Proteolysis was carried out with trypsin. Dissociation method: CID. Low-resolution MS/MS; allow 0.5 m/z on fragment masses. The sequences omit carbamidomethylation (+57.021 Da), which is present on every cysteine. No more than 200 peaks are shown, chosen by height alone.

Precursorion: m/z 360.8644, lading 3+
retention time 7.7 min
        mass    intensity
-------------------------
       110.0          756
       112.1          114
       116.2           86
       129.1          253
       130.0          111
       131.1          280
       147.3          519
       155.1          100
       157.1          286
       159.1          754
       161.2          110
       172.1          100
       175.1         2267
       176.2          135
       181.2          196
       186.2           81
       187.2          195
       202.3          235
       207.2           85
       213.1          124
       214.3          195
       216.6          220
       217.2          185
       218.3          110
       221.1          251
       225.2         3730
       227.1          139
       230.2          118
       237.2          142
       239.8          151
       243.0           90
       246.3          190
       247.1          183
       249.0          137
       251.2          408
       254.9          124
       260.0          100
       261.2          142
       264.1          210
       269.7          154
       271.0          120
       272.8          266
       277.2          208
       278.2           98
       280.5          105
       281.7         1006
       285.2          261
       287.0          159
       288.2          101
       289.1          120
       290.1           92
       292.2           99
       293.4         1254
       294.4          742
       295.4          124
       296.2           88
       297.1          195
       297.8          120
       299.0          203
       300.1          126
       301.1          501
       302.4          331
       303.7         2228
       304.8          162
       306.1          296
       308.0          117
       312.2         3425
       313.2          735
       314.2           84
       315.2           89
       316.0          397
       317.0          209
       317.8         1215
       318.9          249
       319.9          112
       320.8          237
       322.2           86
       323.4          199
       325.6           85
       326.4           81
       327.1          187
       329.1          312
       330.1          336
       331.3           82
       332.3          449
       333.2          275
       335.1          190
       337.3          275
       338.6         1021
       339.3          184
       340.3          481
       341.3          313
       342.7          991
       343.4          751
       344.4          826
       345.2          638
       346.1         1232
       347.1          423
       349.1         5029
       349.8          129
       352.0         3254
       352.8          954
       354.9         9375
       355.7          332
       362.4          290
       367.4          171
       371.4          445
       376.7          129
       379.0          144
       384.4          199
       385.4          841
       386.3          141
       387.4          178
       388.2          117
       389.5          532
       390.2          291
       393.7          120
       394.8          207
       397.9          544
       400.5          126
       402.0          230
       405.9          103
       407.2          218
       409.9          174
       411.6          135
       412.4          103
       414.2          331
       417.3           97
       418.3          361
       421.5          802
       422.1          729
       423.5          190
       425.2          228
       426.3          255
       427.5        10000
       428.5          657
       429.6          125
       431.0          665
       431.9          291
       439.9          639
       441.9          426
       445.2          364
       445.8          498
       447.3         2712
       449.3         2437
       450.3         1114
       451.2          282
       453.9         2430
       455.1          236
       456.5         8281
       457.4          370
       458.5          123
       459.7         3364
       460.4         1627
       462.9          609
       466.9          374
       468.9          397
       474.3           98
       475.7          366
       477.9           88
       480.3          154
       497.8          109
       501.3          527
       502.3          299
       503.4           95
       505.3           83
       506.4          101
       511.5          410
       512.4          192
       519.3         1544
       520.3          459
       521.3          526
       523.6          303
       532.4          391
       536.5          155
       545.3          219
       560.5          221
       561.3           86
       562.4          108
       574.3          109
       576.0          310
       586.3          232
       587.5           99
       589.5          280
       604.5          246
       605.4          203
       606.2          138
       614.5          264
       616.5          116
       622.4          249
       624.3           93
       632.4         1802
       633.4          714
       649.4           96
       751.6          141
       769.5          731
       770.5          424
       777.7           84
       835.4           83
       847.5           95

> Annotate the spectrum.
175.1 (y1 +R), 312.2 (y2 +H), 449.3 (y3 +H), 225.2 (y3++), 281.7 (y4++ +L), 519.3 (b5), 632.4 (b6 +L), 385.4 (b7++ +H), 453.9 (b8++ or y8-H2O++), 354.9 (parent-H2O+++), 110.0 (imm(H)), 520.3 (b5 iso1), 633.4 (b6 iso1)

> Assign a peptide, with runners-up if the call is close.
RFGGTLHHR
Certainty: 99%
Close rivals: none found

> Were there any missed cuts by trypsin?
1, after R1.

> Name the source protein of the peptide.
succinate dehydrogenase (sdhA, A0A0H3K851), residues 115 to 123.